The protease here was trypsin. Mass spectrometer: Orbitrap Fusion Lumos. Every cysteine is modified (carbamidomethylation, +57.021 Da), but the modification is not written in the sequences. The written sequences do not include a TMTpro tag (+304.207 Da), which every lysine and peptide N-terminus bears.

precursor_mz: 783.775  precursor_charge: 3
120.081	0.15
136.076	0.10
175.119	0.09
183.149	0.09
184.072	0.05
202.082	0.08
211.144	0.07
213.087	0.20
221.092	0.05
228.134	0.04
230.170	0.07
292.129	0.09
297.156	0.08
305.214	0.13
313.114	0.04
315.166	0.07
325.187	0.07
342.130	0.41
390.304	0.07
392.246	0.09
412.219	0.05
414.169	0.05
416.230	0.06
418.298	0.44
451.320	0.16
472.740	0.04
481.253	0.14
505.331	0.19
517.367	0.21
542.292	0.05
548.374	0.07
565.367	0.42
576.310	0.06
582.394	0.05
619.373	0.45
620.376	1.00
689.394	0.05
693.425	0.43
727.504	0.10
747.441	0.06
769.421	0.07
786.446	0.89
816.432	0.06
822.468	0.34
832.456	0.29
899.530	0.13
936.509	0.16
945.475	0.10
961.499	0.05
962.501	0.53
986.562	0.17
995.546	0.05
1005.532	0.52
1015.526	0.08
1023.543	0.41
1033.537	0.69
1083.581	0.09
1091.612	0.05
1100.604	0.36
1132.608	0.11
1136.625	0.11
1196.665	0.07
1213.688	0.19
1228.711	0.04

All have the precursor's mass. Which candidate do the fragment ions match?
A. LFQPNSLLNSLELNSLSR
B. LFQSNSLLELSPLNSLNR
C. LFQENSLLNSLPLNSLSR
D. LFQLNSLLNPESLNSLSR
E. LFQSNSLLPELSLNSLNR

LFQENSLLNSLPLNSLSR, option C.

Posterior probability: 0.99
Annotation: 786.446 = y7 | 1005.532 = b6-H2O | 418.298 = b1 | 693.425 = b3 | 565.367 = b2 | 1023.543 = b6 | 1100.604 = y10 | 822.468 = b4 | 1213.688 = y11 | 986.562 = y9 | 936.509 = b5 | 120.081 = imm(F) | 305.214 = cleaved tag | 899.530 = y8 | 1136.625 = b7 | 1083.581 = y10-NH3 | 183.149 = int(LP-CO) | 175.119 = y1 | 202.082 = int(NS) | 297.156 = int(NSL-H2O) | 325.187 = int(PLN) | 769.421 = y7-NH3 | 211.144 = int(LP) | 390.304 = a1 | 315.166 = int(NSL) | 1196.665 = y11-NH3 | 576.310 = y5 | 184.072 = int(NS-H2O) | 412.219 = int(NSLP) | 689.394 = y6 | 542.292 = y10-NH3++ | 995.546 = a6 | 228.134 = int(LN)